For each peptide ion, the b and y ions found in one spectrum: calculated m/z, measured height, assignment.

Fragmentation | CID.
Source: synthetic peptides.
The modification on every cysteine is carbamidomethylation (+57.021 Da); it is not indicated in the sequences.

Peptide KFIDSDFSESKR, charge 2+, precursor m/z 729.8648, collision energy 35
276.171 = 0.07 b2
303.214 = 0.02 y2
377.198 = 0.02 y6^2
389.255 = 0.10 b3
390.246 = 0.18 y3
478.228 = 0.07 y8^2
504.282 = 0.42 b4
519.289 = 0.06 y4
535.741 = 0.07 y9^2
578.761 = 0.04 b10^2
591.314 = 0.05 b5
592.283 = 0.30 y10^2
606.321 = 0.19 y5
665.817 = 0.78 y11^2
706.341 = 0.39 b6
753.389 = 0.69 y6
853.409 = 0.07 b7
868.416 = 0.22 y7
940.441 = 0.03 b8
955.448 = 1.00 y8
1069.484 = 0.11 b9
1070.475 = 0.84 y9
1156.516 = 0.04 b10
1183.559 = 0.60 y10
1284.611 = 0.19 b11
1330.627 = 0.29 y11

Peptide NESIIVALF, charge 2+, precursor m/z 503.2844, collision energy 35
166.086 = 0.85 y1
279.170 = 0.18 y2
331.125 = 0.03 b3
350.207 = 0.30 y3
444.209 = 1.00 b4
656.361 = 0.12 b6
675.444 = 0.06 y6
727.398 = 0.15 b7
840.483 = 0.58 b8

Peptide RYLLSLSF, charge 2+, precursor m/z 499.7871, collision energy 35
166.086 = 0.47 y1
253.118 = 0.70 y2
320.172 = 0.02 b2
366.202 = 0.16 y3
373.732 = 0.04 b6^2
417.248 = 0.71 b7^2
433.256 = 0.07 b3
453.234 = 0.21 y4
546.340 = 0.27 b4
566.318 = 0.08 y5
633.372 = 0.21 b5
679.403 = 0.02 y6
746.456 = 0.96 b6
833.488 = 1.00 b7

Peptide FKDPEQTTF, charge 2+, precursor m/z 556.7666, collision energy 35
166.086 = 0.16 y1
244.629 = 0.05 b4^2
267.134 = 0.21 y2
276.171 = 0.61 b2
368.182 = 0.19 y3
373.179 = 0.04 b6^2
391.198 = 0.33 b3
423.703 = 0.04 b7^2
474.227 = 0.58 b8^2
483.232 = 0.09 y8^2
488.250 = 0.02 b4
496.240 = 0.14 y4
617.293 = 0.16 b5
625.283 = 0.04 y5
722.336 = 0.28 y6
745.352 = 0.40 b6
837.362 = 1.00 y7
846.399 = 0.32 b7
947.447 = 0.51 b8
965.457 = 0.05 y8

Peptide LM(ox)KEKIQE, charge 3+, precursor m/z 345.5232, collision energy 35
148.060 = 0.25 y1
259.153 = 0.02 y4^2
259.636 = 0.04 b4^2
261.127 = 0.05 b2
276.119 = 0.02 y2
380.225 = 0.10 b6^2
387.721 = 0.06 y6^2
389.203 = 0.04 y3
444.255 = 1.00 b7^2
461.239 = 0.18 y7^2
517.298 = 0.01 y4

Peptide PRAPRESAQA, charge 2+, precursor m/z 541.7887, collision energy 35
218.114 = 0.04 y2
254.161 = 0.42 b2
289.151 = 0.14 y3
325.198 = 0.11 b3
354.201 = 0.36 b6^2
376.183 = 0.01 y4
397.717 = 0.22 b7^2
433.236 = 0.38 b8^2
493.262 = 0.21 y9^2
497.265 = 1.00 b9^2
505.225 = 0.03 y5
578.352 = 0.09 b5
661.326 = 0.03 y6
758.379 = 0.34 y7
829.416 = 0.72 y8

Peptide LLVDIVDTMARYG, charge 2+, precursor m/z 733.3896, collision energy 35
227.175 = 0.03 b2
239.103 = 0.07 y2
326.244 = 0.02 b3
395.204 = 0.15 y3
441.271 = 0.07 b4
466.241 = 0.18 y4
554.355 = 0.16 b5
597.281 = 0.10 y5
614.342 = 1.00 b11^2
620.306 = 0.05 y11^2
653.423 = 0.14 b6
676.848 = 0.02 y12^2
695.874 = 0.34 b12^2
698.329 = 0.10 y6
768.450 = 0.05 b7
813.356 = 0.27 y7
869.498 = 0.05 b8
912.424 = 0.32 y8
1000.538 = 0.11 b9
1025.508 = 0.05 y9
1071.575 = 0.10 b10
1140.535 = 0.11 y10
1227.677 = 0.41 b11
1239.604 = 0.09 y11

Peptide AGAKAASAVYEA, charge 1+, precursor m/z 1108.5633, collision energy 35
328.198 = 0.05 b4
382.161 = 0.05 y3
399.235 = 0.10 b5
470.272 = 0.25 b6
557.304 = 0.22 b7
628.341 = 0.30 b8
710.336 = 0.30 y7
727.410 = 1.00 b9
890.473 = 0.35 b10
909.468 = 0.05 y9
980.505 = 0.02 y10
1019.516 = 0.27 b11

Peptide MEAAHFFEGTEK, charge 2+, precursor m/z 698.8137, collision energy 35
261.090 = 0.15 b2
276.155 = 0.03 y2
332.127 = 0.25 b3
355.671 = 0.02 y6^2
377.203 = 0.03 y3
403.165 = 0.06 b4
417.684 = 0.03 b7^2
434.225 = 0.25 y4
497.735 = 0.48 y8^2
510.716 = 0.02 b9^2
533.254 = 0.18 y9^2
540.224 = 0.31 b5
561.240 = 0.02 b10^2
563.267 = 0.15 y5
568.772 = 0.97 y10^2
625.761 = 0.02 b11^2
633.293 = 0.20 y11^2
687.292 = 0.25 b6
710.336 = 0.43 y6
834.360 = 0.13 b7
857.404 = 1.00 y7
963.403 = 0.29 b8
994.463 = 0.83 y8
1020.424 = 0.05 b9
1065.500 = 0.24 y9
1121.472 = 0.06 b10
1136.537 = 0.28 y10
1250.515 = 0.15 b11
1265.580 = 0.05 y11